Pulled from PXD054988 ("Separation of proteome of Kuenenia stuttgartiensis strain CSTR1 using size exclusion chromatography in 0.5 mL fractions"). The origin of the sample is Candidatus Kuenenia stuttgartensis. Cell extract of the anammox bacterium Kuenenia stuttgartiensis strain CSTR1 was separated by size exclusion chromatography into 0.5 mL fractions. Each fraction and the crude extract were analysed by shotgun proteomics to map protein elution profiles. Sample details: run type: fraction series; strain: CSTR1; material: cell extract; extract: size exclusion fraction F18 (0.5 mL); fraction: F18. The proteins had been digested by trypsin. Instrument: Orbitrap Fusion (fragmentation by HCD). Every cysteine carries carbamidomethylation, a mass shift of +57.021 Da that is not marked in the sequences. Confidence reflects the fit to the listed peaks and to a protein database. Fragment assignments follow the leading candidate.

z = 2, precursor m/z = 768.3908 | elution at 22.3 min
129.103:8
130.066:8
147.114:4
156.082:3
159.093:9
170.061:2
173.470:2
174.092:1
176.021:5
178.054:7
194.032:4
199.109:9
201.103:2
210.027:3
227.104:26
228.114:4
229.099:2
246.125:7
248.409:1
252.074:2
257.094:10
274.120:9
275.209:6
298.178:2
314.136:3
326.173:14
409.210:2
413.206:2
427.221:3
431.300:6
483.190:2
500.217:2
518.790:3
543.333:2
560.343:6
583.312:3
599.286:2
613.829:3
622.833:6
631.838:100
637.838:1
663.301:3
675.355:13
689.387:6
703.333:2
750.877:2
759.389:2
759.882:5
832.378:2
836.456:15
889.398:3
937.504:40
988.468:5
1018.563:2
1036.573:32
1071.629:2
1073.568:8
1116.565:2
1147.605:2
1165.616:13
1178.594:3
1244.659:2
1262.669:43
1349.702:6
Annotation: 147.114: y1 +K | 275.209: y2 +K | 431.300: y4 +GV | 560.343: y5 +E | 689.387: y6 +E | 836.456: y7 +F | 937.504: y8 +T | 1036.573: y9 +V | 518.790: y9^2 | 1165.616: y10 +E | 583.312: y10^2 | 1262.669: y11 +P | 631.838: y11^2 | 1349.702: y12 +S | 675.355: y12^2 | 274.120: b2 +WS | 500.217: b4 +PE | 599.286: b5 +V | 129.103: y1-H2O | 1018.563: y9-H2O | 1147.605: y10-H2O | 1244.659: y11-H2O | 622.833: y11-H2O^2 | 246.125: a2 | 759.389: parent-H2O^2 | 759.882: parent-NH3^2 | 199.109: int(PE-CO) | 227.104: int(PE) | 314.136: int(SPE) | 326.173: int(PEV) | 413.206: int(SPEV) | 427.221: int(PEVT) | 703.333: int(PEVTFE) | 159.093: imm W
Top hit: WSPEVTFEEGVKK - 99%
Mods: none
Elemental formula: C71H106N16O22
Monoisotopic mass: 1534.7668 Da
Intensity explained: 81%
Bond coverage: 11 of 12
Protein match: Putative UDP-glucose 4-epimerase (RmlB, Q1Q482)
Taxon: Kuenenia stuttgartiensis
Order taken from the database: G10-V11